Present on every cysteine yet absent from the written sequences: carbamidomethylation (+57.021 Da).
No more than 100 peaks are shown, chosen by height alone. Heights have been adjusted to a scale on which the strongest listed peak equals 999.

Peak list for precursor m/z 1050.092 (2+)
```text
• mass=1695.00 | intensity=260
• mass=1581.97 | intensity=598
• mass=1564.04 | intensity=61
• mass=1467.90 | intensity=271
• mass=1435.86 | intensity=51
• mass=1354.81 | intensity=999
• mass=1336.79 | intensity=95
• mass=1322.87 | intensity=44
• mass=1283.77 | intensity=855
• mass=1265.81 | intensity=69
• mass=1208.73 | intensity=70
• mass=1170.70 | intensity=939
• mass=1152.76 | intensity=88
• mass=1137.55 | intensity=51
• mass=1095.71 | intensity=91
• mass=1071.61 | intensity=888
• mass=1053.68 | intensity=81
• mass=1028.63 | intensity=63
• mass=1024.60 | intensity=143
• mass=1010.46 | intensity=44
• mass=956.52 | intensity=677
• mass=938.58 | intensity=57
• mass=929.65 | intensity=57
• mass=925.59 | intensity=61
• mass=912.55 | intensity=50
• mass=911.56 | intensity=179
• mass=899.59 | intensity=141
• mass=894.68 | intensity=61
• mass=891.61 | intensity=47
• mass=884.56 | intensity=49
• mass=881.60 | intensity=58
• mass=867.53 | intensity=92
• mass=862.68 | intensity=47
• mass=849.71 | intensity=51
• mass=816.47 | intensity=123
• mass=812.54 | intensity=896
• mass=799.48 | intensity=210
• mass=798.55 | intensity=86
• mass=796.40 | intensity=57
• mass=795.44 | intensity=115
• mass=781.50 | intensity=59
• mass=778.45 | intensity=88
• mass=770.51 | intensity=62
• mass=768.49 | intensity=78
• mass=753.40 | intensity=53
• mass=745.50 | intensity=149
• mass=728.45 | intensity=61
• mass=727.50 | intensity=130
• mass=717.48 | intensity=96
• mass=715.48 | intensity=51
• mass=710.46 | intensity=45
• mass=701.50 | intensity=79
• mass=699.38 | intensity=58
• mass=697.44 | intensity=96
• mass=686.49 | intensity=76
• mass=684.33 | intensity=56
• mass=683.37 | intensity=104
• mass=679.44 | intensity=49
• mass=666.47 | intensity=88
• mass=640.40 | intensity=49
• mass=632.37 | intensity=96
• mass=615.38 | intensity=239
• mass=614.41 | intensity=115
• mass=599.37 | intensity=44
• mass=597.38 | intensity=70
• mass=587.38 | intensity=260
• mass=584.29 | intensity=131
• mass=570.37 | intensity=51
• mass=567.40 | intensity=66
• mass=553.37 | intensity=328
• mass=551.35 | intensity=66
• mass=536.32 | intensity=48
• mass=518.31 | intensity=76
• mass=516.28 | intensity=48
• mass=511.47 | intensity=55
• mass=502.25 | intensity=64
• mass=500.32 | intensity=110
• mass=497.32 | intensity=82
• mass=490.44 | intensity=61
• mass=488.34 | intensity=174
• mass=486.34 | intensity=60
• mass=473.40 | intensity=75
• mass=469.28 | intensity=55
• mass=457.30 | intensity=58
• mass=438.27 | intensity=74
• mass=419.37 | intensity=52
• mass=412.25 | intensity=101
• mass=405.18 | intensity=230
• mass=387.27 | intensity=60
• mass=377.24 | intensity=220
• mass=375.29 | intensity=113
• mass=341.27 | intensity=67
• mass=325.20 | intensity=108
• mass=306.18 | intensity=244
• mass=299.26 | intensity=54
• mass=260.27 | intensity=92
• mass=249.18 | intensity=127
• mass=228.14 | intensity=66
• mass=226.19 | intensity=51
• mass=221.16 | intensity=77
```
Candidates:
- TFGVINLALVDGSPQVLDLK [very high]
Mods: none; Elemental formula: C96H159N23O29; Calculated mass: 2098.1674 Da; Share of listed intensity explained: 74%; Bond coverage: 17 of 19; Observed mass: 2098.169 Da; Order not fixed by the main ion series: T1-F2, L19-K20
Peak labels:
a2 221.16
b2 249.18
y2 260.27
b3 306.18
y3 375.29
a4 377.24
b4-H2O 387.27
b4 405.18
y4 488.34
a5 490.44
b5-H2O 500.32
b5 518.31
y10²⁺ 536.32
y5-NH3 570.37
y5 587.38
b6-H2O 614.41
b6-NH3 615.38
b6 632.37
y6-H2O 697.44
y6 715.48
a7 717.48
b7-H2O 727.50
b7 745.50
y7-NH3 795.44
y7-NH3 isotope 796.40
b8-H2O 798.55
b8-NH3 799.48
y7 812.54
b8 816.47
y8-H2O 881.60
y8 899.59
b9-H2O 911.56
b9 929.65
y9-H2O 938.58
y9 956.52
b10 1028.63
y10-H2O 1053.68
y10 1071.61
y11-H2O 1152.76
y11 1170.70
y12-H2O 1265.81
y12 1283.77
y13-H2O 1336.79
y13 1354.81
y14 1467.90
y15-H2O 1564.04
y15 1581.97
y16 1695.00

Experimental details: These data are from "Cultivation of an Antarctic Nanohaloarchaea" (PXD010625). Experimental condition: run type: fraction series; organism: Candidatus Nanohaloarchaeum antarcticus with Halorubrum lacusprofundi (enrichment co-culture); material: cells (whole cell protein extract); extract: SDS-PAGE gel slice, in-gel trypsin digest; fraction: gel slice 95-175 kDa. Cleaved with trypsin. Recorded on Orbitrap Fusion Lumos. Low-resolution MS/MS; allow 0.5 m/z on fragment masses.